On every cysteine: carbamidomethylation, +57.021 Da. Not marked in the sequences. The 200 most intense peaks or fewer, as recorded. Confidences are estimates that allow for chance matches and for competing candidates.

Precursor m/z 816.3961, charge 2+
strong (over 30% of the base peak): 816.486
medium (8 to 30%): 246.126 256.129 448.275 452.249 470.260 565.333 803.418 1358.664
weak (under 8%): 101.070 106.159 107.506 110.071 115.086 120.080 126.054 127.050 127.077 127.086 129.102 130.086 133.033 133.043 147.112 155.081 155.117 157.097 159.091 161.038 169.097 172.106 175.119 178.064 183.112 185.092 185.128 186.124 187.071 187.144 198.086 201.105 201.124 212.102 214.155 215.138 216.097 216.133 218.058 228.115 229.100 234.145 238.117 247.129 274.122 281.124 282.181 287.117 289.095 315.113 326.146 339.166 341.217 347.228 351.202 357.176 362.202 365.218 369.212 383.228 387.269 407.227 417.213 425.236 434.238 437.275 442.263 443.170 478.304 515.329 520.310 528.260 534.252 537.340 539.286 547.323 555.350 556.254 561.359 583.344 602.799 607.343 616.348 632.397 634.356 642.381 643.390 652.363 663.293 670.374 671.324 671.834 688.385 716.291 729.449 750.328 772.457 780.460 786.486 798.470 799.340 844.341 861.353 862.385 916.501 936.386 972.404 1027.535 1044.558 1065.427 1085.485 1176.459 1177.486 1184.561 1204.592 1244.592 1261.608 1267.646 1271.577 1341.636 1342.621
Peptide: CLPGCQICQQLVR
Conf.: 99%
Other contenders: -
PTMs: only the fixed ones
Elemental formula: C66H114N22O20S3
Explained intensity: 25%
Backbone bonds with an ion: 10 of 12
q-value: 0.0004
Identified fragments: 175.12 = y1; 387.27 = y3; 515.33 = y4; 643.39 = y5; 803.42 = y6; 916.50 = y7; 1044.56 = y8; 1204.59 = y9; 602.80 = y9 2+; 1261.61 = y10; 1358.66 = y11; 274.12 = b2; 1027.54 = y8-NH3; 1244.59 = y10-NH3; 1341.64 = y11-NH3; 671.32 = y11-NH3 2+; 133.04 = a1; 246.13 = a2; 315.11 = int. PGC; 341.22 = int. QLV; 443.17 = int. PGCQ; 556.25 = int. PGCQI; 101.07 = imm. Q; 247.13 = a2 iso1

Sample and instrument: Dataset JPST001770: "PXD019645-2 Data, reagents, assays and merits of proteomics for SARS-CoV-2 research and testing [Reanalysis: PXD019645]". Proteins were cut into peptides with trypsin. Tandem mass spectra were obtained on Orbitrap Fusion Lumos.